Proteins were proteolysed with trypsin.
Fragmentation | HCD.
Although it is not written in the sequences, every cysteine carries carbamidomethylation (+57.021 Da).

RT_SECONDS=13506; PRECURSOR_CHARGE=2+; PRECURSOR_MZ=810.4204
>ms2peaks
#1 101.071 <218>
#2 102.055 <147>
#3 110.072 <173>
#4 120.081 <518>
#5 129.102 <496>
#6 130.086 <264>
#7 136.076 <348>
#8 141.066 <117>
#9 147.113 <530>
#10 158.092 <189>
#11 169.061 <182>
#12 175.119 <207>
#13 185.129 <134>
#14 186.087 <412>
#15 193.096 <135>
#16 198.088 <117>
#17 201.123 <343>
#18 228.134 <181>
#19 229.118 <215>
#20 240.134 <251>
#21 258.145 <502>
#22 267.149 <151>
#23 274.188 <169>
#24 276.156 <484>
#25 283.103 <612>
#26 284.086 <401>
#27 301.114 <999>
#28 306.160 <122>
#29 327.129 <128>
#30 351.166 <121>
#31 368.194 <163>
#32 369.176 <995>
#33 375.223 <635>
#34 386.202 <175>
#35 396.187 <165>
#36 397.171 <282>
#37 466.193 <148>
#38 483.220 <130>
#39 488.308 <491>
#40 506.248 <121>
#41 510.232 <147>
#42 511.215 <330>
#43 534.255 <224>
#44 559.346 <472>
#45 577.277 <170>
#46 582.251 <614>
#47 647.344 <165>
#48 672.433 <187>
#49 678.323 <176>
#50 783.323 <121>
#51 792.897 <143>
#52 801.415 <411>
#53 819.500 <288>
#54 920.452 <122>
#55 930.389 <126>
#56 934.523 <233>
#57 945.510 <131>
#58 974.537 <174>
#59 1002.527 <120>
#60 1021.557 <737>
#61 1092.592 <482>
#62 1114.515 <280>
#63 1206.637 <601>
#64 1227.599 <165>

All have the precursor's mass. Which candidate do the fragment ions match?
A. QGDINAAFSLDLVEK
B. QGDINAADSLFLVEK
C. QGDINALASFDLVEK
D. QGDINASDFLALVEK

D fits best. For the b and y ions, the match counts are 9 for A, 9 for B, 9 for C and 13 for D.

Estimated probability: 0.99
Peak labels: a1+ = 101.071 | immonium E = 102.055 | immonium F = 120.081 | y1-H2O+ = 129.102 | y1-NH3+ = 130.086 | y1+ = 147.113 | a2+ = 158.092 | b2-NH3+ = 169.061 | LA internal = 185.129 | b2+ = 186.087 | DI-CO internal = 201.123 | IN internal = 228.134 | DI internal = 229.118 | y2-H2O+ = 258.145 | y2+ = 276.156 | b3-H2O+ = 283.103 | b3-NH3+ = 284.086 | b3+ = 301.114 | y3+ = 375.223 | INAS internal = 386.202 | b4-H2O+ = 396.187 | b4-NH3+ = 397.171 | y4+ = 488.308 | b5-H2O+ = 510.232 | b5-NH3+ = 511.215 | y5+ = 559.346 | b6-NH3+ = 582.251 | y6+ = 672.433 | b8-H2O+ = 783.323 | precursor-H2O++ = 801.415 | y7+ = 819.500 | b9-H2O+ = 930.389 | y8+ = 934.523 | y9+ = 1021.557 | y10+ = 1092.592 | b11-H2O+ = 1114.515 | y11+ = 1206.637 | b12-H2O+ = 1227.599